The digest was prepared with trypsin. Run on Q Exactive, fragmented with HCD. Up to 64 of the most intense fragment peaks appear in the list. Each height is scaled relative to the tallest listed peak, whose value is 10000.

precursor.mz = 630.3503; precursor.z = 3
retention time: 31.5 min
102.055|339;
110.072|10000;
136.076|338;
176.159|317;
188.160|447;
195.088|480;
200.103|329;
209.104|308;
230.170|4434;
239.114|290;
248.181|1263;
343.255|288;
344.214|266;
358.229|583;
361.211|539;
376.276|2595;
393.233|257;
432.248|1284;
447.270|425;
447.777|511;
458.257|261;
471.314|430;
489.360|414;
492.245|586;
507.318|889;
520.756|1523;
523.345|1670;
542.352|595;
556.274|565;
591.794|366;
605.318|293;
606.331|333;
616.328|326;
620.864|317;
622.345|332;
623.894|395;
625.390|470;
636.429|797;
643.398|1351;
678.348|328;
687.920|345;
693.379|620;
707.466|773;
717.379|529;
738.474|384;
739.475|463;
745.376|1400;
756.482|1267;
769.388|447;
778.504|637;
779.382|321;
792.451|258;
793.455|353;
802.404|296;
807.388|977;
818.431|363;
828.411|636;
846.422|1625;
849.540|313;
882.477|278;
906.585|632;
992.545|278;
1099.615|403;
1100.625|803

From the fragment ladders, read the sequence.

Precursor record: m/z 630.3503 | charge 3+ | neutral mass 1888.029 Da.

Reading the y ions from the C-terminus, with water plus a proton (19.018) as the start:
y1 376.276: +357.258 = K(+229.16)
y2 523.345: +147.069 = F
y3 636.429: +113.084 = L/I
y4 707.466: +71.037 = A
y5 778.504: +71.038 = A
y6 849.540: +71.036 = A
From: last y ion; to: whole peptide (MH+); difference: 1039.50 = unidentified residues

The b ions, taken from the N-terminus, build up from a proton (1.007):
b1 361.211: +360.204 = M with the terminal +229.16
b2 432.248: +71.037 = A
b4 616.328: +184.080 = a gap that may be P + S (this step gives no order)
b5 745.376: +129.048 = E
b6 846.422: +101.046 = T

Between the cleavages of b 846.422 and y 849.540, by the precursor mass: 194.08 = a gap that may be G + H (this step gives no order)

The steps fix [TMT6plex]-MA<gap 184.080>ET<gap 194.08>AAALFK[TMT6plex], where a mass stands for residues that they leave open. I and L are not distinguished.

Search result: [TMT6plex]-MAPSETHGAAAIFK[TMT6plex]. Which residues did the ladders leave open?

The gap of 184.080 is PS, calculated 184.085.
The gap of 194.08 is HG, calculated 194.080.
Peptide mass: 1888.028 Da (calculated).

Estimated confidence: confident
Labelled peaks: 110.072 H immonium; 230.170 intact tag; 376.276 y1; 523.345 y2; 846.422 b6; 520.756 b8^2; 745.376 b5; 432.248 b2; 636.429 y3; 707.466 y4; 778.504 y5; 828.411 b6-18; 492.245 b7^2; 556.274 b9^2; 361.211 b1; 717.379 a5; 195.088 int HG; 591.794 b10^2; 818.431 a6; 102.055 E immonium; 200.103 int GAA; 616.328 b4; 849.540 y6; 239.114 int TH